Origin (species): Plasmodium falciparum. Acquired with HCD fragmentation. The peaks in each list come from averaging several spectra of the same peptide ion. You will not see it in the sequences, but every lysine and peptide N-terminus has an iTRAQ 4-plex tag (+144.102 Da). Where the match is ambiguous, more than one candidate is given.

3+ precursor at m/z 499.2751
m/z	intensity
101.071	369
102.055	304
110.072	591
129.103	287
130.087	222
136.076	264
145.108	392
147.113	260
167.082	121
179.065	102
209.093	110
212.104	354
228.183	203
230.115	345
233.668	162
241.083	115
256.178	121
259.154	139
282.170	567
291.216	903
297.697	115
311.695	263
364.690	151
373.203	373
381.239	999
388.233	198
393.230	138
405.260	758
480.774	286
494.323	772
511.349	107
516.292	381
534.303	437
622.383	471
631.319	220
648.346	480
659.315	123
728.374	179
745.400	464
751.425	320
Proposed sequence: HVLQEPNENK
Match confidence: 0.99
Lower-ranked matches: -
Mods: only the fixed ones; Theoretical neutral mass: 1494.8034 Da; Residues whose order the peaks leave open: none
Marked peaks:
Imm-Q: 101.071
Imm-E: 102.055
Imm-H: 110.072
whole tag: 145.108
int PN: 212.104
b1: 282.170
y1: 291.216
b4(2+): 311.695
y5-NH3(2+): 364.690
y5(2+): 373.203
b2: 381.239
y2-NH3: 388.233
y2: 405.260
b3: 494.323
y3-H2O: 516.292
y3: 534.303
b4: 622.383
y4-NH3: 631.319
y4: 648.346
y5-NH3: 728.374
y5: 745.400
b5: 751.425